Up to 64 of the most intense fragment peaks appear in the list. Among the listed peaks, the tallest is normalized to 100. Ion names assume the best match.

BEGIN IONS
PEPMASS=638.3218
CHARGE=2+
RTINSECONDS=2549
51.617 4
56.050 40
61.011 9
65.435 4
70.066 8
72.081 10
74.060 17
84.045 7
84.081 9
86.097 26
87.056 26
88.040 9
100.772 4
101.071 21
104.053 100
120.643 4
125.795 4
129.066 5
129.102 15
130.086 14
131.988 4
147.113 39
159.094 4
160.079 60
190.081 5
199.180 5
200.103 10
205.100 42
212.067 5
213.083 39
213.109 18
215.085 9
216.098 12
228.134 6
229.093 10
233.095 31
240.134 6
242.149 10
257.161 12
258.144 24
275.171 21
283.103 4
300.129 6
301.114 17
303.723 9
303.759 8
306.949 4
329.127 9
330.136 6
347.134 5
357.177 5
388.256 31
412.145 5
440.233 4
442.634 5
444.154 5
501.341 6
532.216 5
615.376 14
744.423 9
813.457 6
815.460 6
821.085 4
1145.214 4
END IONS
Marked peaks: 147.11 [y1 +K], 275.17 [y2 +Q], 388.26 [y3 +L], 501.34 [y4 +I], 615.38 [y5 +N], 744.42 [y6 +E], 815.46 [y7 +A], 233.10 [b2 +MT], 347.13 [b3 +N], 532.22 [b5 +NA], 129.10 [y1-H2O], 130.09 [y1-NH3], 257.16 [y2-H2O], 258.14 [y2-NH3], 215.09 [b2-H2O], 329.13 [b3-H2O], 444.15 [b4-NH3], 205.10 [a2], 216.10 [internal TN], 228.13 [internal NI], 229.09 [internal NN], 242.15 [internal LQ], 300.13 [internal NNA], 357.18 [internal ENI], 74.06 [T immonium], 84.05 [E-H2O immonium], 84.08 [K-NH3 immonium], 86.10 [L/I immonium], 87.06 [N immonium], 101.07 [Q immonium], 104.05 [M immonium]
Matches:
#1 MTNNAENILQK, 99%
Mods: none; Formula: C52H90N16O19S; Calculated mass: 1274.6289 Da; Mass error: +0.1 ppm; Share of listed intensity explained: 62%; Stretches of unproven order: M1-T2

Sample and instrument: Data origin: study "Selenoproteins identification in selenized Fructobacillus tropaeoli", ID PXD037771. Organism: Fructobacillus tropaeoli. Sample details: strain: CRL 2034; material: cell-free extract; medium: MRSf; time: 24 h growth; extract: size-exclusion chromatography selenium peak fraction, trypsin digest. The digest was prepared with trypsin. The instrument was Q Exactive HF, and the fragmentation method was HCD.